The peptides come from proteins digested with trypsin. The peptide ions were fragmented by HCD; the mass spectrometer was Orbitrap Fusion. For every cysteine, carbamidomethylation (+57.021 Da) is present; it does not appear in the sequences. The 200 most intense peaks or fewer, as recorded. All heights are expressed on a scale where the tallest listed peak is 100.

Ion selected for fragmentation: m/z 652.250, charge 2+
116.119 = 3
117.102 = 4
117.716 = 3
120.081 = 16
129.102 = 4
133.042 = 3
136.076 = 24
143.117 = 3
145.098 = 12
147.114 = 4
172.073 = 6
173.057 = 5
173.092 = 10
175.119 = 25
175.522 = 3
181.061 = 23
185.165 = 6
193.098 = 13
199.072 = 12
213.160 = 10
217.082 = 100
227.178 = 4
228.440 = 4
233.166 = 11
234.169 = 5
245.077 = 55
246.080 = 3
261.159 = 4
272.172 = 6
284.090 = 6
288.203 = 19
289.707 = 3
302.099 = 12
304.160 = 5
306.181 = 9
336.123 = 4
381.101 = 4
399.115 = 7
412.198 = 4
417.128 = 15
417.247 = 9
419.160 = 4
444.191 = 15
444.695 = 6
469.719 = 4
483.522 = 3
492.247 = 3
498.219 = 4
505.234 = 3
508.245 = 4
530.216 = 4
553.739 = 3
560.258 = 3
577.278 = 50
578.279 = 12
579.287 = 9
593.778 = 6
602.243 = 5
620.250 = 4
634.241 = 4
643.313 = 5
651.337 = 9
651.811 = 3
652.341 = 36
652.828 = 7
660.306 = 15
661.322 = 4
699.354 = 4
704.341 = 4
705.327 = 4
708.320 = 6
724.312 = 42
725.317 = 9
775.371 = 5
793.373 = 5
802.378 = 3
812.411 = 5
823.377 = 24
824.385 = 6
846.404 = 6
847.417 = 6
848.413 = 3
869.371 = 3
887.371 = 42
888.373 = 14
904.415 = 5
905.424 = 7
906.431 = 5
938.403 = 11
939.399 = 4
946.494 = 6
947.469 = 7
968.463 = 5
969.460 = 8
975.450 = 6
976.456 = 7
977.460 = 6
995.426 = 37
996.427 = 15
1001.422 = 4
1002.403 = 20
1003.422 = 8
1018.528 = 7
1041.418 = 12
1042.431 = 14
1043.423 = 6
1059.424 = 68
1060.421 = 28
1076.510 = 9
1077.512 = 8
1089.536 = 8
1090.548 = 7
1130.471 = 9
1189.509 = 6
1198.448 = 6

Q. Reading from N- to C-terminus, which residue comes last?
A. R = arginine.

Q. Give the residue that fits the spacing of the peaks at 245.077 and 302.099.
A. A difference of 57.022 is observed; it matches glycine (G), residue mass 57.021.

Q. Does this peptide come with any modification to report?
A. Yes, the peptide has oxidation on M6.

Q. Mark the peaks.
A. 217.082 = a2, 1059.424 = y8, 245.077 = b2, 577.278 = y4, 724.312 = y5, 887.371 = y6, 995.426 = y8-CH4SO, 1060.421 = y8 M+1, 175.119 = y1, 136.076 = Y immonium, 823.377 = y6-CH4SO, 1002.403 = y7, 288.203 = y2, 444.191 = y6++, 996.427 = y8-CH4SO M+1, 417.128 = b4, 1042.431 = y8-H2O M+1, 888.373 = y6 M+1, 578.279 = y4 M+1, 1041.418 = y8-H2O, 302.099 = b3, 938.403 = y7-CH4SO, 417.247 = y3, 579.287 = y4 M+2, 725.317 = y5 M+1, 399.115 = b4-H2O, 284.090 = b3-H2O, 824.385 = y6-CH4SO M+1, 444.695 = y6++ M+1, 173.057 = int. GD, 939.399 = y7-CH4SO M+1, 620.250 = p-CH4SO++, 530.216 = y8++, 498.219 = y8-CH4SO++, 869.371 = y6-H2O, 246.080 = b2 M+1, 133.042 = C(cam) immonium

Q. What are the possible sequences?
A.
  DEGDYM[Oxidation]CELR [99%]

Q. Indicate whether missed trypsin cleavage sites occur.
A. No, none.

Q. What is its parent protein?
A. Thy-1 membrane glycoprotein (Thy1, P01830), residues 98 to 107.

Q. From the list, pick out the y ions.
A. y1, y2, y3, y4, y5, y6, y7 and y8.

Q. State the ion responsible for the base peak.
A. That's a2 at m/z 217.082, in other words the first 2 residues (DE), charge 1+, minus CO.